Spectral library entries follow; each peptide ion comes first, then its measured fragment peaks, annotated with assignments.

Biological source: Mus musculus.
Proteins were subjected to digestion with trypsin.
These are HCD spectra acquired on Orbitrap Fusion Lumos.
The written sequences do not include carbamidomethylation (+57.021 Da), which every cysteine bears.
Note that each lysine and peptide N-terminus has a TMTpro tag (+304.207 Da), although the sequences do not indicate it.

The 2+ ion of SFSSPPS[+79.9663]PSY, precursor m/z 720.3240
m/z 110.071 intensiteit 20
m/z 120.081 intensiteit 21 "imm. F"
m/z 136.062 intensiteit 8
m/z 136.076 intensiteit 25 "imm. Y"
m/z 139.086 intensiteit 15
m/z 157.097 intensiteit 9 "SP-CO internal"
m/z 167.081 intensiteit 18 "SP-H2O internal"
m/z 175.119 intensiteit 9
m/z 178.371 intensiteit 25
m/z 185.092 intensiteit 24 "SP internal"
m/z 195.076 intensiteit 15
m/z 208.108 intensiteit 6
m/z 213.087 intensiteit 8
m/z 230.170 intensiteit 33
m/z 233.180 intensiteit 10
m/z 236.103 intensiteit 6
m/z 236.139 intensiteit 7
m/z 251.102 intensiteit 10 "y2-H2O"
m/z 254.113 intensiteit 22 "SSP-H2O internal"
m/z 264.097 intensiteit 7
m/z 264.134 intensiteit 13
m/z 269.112 intensiteit 8 "y2"
m/z 272.124 intensiteit 7 "SSP internal"
m/z 282.108 intensiteit 13
m/z 305.214 intensiteit 33 "cleaved tag"
m/z 323.224 intensiteit 9
m/z 333.192 intensiteit 10
m/z 339.182 intensiteit 6
m/z 362.111 intensiteit 22 "PPS[+79.9663] internal"
m/z 366.166 intensiteit 17 "y3"
m/z 373.711 intensiteit 11
m/z 374.236 intensiteit 8
m/z 388.288 intensiteit 21
m/z 392.246 intensiteit 32 "b1"
m/z 404.282 intensiteit 14
m/z 406.704 intensiteit 12
m/z 434.256 intensiteit 8
m/z 435.187 intensiteit 40 "y4-H3PO4"
m/z 445.171 intensiteit 10
m/z 451.320 intensiteit 23
m/z 463.182 intensiteit 15
m/z 511.319 intensiteit 8 "a2"
m/z 521.304 intensiteit 6 "b2-H2O"
m/z 528.184 intensiteit 7
m/z 532.239 intensiteit 6 "y5-H3PO4"
m/z 533.324 intensiteit 9
m/z 537.283 intensiteit 6
m/z 539.314 intensiteit 26 "b2"
m/z 598.351 intensiteit 12 "a3"
m/z 608.336 intensiteit 18 "b3-H2O"
m/z 621.345 intensiteit 6
m/z 626.346 intensiteit 50 "b3"
m/z 629.292 intensiteit 16 "y6-H3PO4"
m/z 647.303 intensiteit 7
m/z 662.366 intensiteit 6
m/z 667.373 intensiteit 8
m/z 677.355 intensiteit 9
m/z 683.367 intensiteit 8
m/z 685.383 intensiteit 38 "a4"
m/z 695.367 intensiteit 62 "b4-H2O"
m/z 713.378 intensiteit 100 "b4"
m/z 727.269 intensiteit 17 "y6"
m/z 777.395 intensiteit 6
m/z 976.503 intensiteit 13 "b7-H3PO4"
Reliability: almost certain, 98%